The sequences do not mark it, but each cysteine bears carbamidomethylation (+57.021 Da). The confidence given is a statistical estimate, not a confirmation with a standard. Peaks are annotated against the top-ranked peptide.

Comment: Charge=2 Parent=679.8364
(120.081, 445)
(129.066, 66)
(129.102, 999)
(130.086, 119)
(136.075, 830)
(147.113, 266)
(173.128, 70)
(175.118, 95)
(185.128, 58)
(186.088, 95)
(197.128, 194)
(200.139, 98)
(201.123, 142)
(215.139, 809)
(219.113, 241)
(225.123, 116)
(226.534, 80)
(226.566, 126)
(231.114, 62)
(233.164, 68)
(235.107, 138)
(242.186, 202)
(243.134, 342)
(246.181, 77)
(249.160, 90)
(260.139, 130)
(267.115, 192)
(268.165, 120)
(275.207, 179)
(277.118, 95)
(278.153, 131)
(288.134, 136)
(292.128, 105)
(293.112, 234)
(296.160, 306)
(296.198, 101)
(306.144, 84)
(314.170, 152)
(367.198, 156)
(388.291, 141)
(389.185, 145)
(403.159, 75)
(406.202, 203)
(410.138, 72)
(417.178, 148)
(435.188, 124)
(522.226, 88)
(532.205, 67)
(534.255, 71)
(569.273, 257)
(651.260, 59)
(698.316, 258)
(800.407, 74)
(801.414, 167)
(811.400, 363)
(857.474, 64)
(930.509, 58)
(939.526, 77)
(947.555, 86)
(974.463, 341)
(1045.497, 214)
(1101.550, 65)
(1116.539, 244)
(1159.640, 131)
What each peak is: {"147.113": "y1 +K", "278.153": "y2 +M", "569.273": "y4 +YQ", "698.316": "y5 +E", "811.400": "y6 +L", "406.202": "y6^2", "974.463": "y7 +Y", "1045.497": "y8 +A", "1116.539": "y9 +A", "243.134": "b2 +EL", "314.170": "b3 +A", "129.102": "y1-H2O", "130.086": "y1-NH3", "389.185": "y3-NH3", "225.123": "b2-H2O", "296.160": "b3-H2O", "367.198": "b4-H2O", "215.139": "a2", "185.128": "internal LA", "235.107": "internal AY", "292.128": "internal YQ", "293.112": "internal EY", "306.144": "internal AAY", "534.255": "internal LEYQ", "136.075": "immonium Y"}
Sequences that fit:
1) ELAAYLEYQMK: 0.99
Mods: none
Formula: C62H95N13O19S
Theoretical neutral mass: 1357.6588 Da
Cleavages seen: 8 of 10
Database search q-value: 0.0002
Protein match: Xaa-Pro aminopeptidase (Ferpe_0658, H9UB94)
Protein positions: 173-183
Neutral mass: 1357.658 Da
Order taken from the database: E1-L2, Y8-Q9

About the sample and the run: The specimen is from Fervidobacterium pennivorans DSM 9078. The enzyme used for digestion was trypsin. Source instrument: Orbitrap Exploris 480.